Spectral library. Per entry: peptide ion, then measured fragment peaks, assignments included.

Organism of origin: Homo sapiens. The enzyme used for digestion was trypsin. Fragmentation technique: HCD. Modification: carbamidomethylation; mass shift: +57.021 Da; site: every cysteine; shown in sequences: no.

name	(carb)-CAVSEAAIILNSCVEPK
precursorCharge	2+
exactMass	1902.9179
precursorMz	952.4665
M/Z;Rel. Int.;label
144.372;3;
147.113;7;y1
184.071;10;
185.161;3;
204.043;29;b1
219.956;6;
226.118;18;
229.093;5;
242.150;6;
244.165;55;y2
267.483;5;
275.080;83;b2
285.154;5;
288.118;4;internal SEA
313.192;4;
325.186;8;
328.160;18;
332.249;4;
338.770;5;
343.160;19;
346.153;24;a3
355.196;25;y3-H2O
368.497;4;
369.174;7;
371.115;4;
373.206;8;y3
374.148;100;b3
442.227;7;
443.169;8;b4-H2O
461.181;11;b4
558.921;33;
559.220;6;
572.213;43;b5-H2O
573.209;6;
590.222;22;b5
632.303;11;y5
661.258;63;b6
711.379;6;
719.336;10;y6
732.293;86;b7
759.359;7;
771.274;17;
790.377;7;
816.399;8;
833.387;46;y7
845.385;32;b8
890.433;7;
891.432;17;
898.422;5;
929.447;7;y8-NH3
932.545;9;
946.460;68;y8
954.453;6;
1059.550;88;y9
1116.562;7;
1148.575;9;
1172.632;41;y10
1175.581;7;
1243.676;44;y11
1256.725;29;
1257.711;11;
1314.715;34;y12
1443.745;10;y13
1530.766;43;y14
1531.792;19;
END
Estimated confidence: secure

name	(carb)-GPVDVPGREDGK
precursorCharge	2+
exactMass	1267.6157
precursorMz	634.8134
M/Z;Rel. Int.;label
143.118;3;
145.061;2;internal DG-CO
147.113;4;y1
153.067;2;
155.081;12;internal PG
169.097;2;
169.134;8;
171.113;2;
172.409;1;
173.055;4;internal DG
173.092;2;
173.128;8;
174.066;2;
175.119;3;
177.872;1;
183.648;2;
187.107;2;y2-NH3
198.087;10;b2
201.123;7;
204.134;12;y2
213.086;2;
219.985;2;
226.119;2;
226.155;9;
233.133;2;
240.133;3;
246.180;3;
252.134;2;
254.150;2;internal VPG
257.125;2;
258.144;2;
269.161;13;a3
272.124;3;
272.166;3;
280.130;2;
297.156;10;b3
312.156;17;internal PVD
332.277;2;
369.177;20;internal DVPG
379.694;3;y7++
395.156;7;
411.225;3;internal PVDV
412.182;23;b4
423.783;2;
424.149;3;
429.226;3;y8++
440.248;3;
453.244;3;
468.243;3;
476.736;2;
487.245;2;
555.255;7;internal PGRED
559.104;10;
584.801;8;y11++
585.301;11;y11++ iso1
587.313;2;
595.188;2;
604.796;7;
613.313;41;
617.835;2;
624.341;3;
626.304;14;prec-NH3++
630.284;4;
660.316;4;
661.332;3;y6
668.825;2;
669.323;4;
710.620;3;
724.346;4;
725.318;3;
733.354;7;
740.366;4;y7-H2O
741.360;8;y7-NH3
757.345;4;
758.378;100;y7
795.423;2;
814.893;4;
825.410;3;
826.393;2;
857.444;27;y8
927.516;3;
972.471;42;y9
1022.473;5;
1049.472;3;
1065.486;6;b10
1071.543;9;y10
1086.336;2;
END
Estimated confidence: secure

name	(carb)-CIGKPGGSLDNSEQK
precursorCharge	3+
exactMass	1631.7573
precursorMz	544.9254
M/Z;Rel. Int.;label
147.113;13;y1
155.081;3;internal PG
155.118;3;
157.133;10;
159.022;21;
169.097;4;
171.076;3;
173.129;5;internal SL-CO
175.119;4;
176.049;50;a1
181.096;3;
183.113;8;internal SL-H2O
186.123;41;internal GK
187.144;7;
193.097;3;
197.128;12;
201.123;3;internal SL
204.044;64;b1
212.102;3;internal PGG
214.155;7;
226.119;8;
227.084;3;
240.134;3;
246.127;23;y4++
249.098;3;
255.080;3;
257.160;10;y2-H2O
258.144;18;y2-NH3
262.139;9;
272.105;8;
275.170;11;y2
299.134;3;internal PGGS
299.206;7;internal IGK
307.142;3;
317.129;3;b2
338.181;4;
386.202;3;y3-H2O
391.658;3;
423.769;3;
469.903;3;
470.239;3;
491.247;10;y4
503.591;3;
510.914;4;
525.249;3;
527.247;12;internal PGGSLD
530.927;3;
531.269;8;
538.931;11;
549.782;3;
557.261;3;y11-H2O++
557.762;9;
558.935;10;
559.027;4;
559.771;8;
565.268;3;
566.267;84;y11++
586.293;3;
601.116;3;
601.309;8;
605.288;27;y5
606.301;4;
614.513;3;
621.303;7;y12-H2O++
630.314;10;y12++
630.813;11;y12++ iso1
635.807;3;
636.320;4;
639.789;15;
650.316;4;y13-NH3++
653.348;3;
658.825;38;y13++
676.825;3;
677.331;5;
696.329;8;
703.297;9;y6-NH3
706.849;4;y14-NH3++
708.349;4;
715.367;46;y14++
720.313;43;y6
722.338;3;
729.346;3;
739.355;4;
757.356;4;
765.328;4;
783.347;13;b8-NH3
820.382;9;
821.375;4;
822.347;3;
826.424;4;
833.402;12;y7
857.376;8;
919.446;5;
977.461;9;y9
985.444;4;
1034.471;22;y10
1113.522;11;y11-H2O
1114.512;11;y11-NH3
1131.529;100;y11
1155.553;4;
END
Estimated confidence: secure